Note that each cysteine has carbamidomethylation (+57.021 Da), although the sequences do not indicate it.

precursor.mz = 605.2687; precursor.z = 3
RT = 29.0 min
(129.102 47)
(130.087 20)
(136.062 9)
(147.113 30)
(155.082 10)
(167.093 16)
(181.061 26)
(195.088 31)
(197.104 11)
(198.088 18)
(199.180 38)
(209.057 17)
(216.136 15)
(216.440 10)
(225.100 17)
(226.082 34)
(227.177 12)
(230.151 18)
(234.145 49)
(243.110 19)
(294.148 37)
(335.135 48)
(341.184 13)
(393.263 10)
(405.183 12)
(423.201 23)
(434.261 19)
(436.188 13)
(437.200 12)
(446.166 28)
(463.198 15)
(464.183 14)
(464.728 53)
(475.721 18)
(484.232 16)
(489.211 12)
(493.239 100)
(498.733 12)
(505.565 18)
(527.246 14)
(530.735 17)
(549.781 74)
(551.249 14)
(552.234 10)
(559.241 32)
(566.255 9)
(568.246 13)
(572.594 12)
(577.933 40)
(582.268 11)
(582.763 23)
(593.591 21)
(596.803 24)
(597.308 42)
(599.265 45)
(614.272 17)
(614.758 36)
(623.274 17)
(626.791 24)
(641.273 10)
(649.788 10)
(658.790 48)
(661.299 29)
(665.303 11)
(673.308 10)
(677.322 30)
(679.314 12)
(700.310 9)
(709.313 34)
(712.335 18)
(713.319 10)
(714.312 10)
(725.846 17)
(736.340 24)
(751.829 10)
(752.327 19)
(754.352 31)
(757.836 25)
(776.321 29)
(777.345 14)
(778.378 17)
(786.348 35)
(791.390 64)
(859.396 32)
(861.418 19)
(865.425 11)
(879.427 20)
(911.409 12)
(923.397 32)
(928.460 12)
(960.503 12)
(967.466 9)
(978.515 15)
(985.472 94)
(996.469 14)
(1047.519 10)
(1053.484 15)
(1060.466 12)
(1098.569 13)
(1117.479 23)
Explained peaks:
129.10,y1-18
130.09,y1-17
147.11,y1
225.10,b2-18
226.08,b2-17
230.15,y2-64
243.11,b2
294.15,y2
405.18,y3-18
437.20,b9-18^2
498.73,y8-64^2
505.57,y13^3
527.25,y9-64^2
530.74,y8^2
551.25,b6-18
552.23,b6-17
559.24,y9^2
568.25,b11-18^2
599.27,parent-18^3
614.27,y10-18^2
614.76,y10-17^2
623.27,y10^2
626.79,y11-64^2
649.79,y11-18^2
658.79,y11^2
661.30,y5
679.31,b7-18
700.31,y12-18^2
709.31,y12^2
725.85,y13-64^2
736.34,b8-18
751.83,b14-18^2
752.33,b14-17^2
754.35,b8
757.84,y13^2
776.32,y6
777.35,y14-18^2
786.35,y14^2
859.40,y7-64
923.40,y7
1053.48,y9-64
1060.47,y8
1117.48,y9
Possible identities: {"QNGPTAQGHFDTHEM[Oxidation]K": "very high, 99%"}
Mods: oxidation on M15 | Intensity explained: 43% | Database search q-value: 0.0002 | Protein match: Fumarate reductase, iron-sulfur protein (frdB, D8DXM5) | Protein's organism: Segatella baroniae | Measured neutral mass: 1812.784 Da | Order not fixed by the main ion series: Q1-N2, T12-E14

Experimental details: Organism(s): Segatella baroniae B14. Conditions of this sample: strain: B14; material: cells; medium: M2-B. Protease: trypsin. The instrument in this experiment was Q Exactive HF; ions were fragmented by HCD.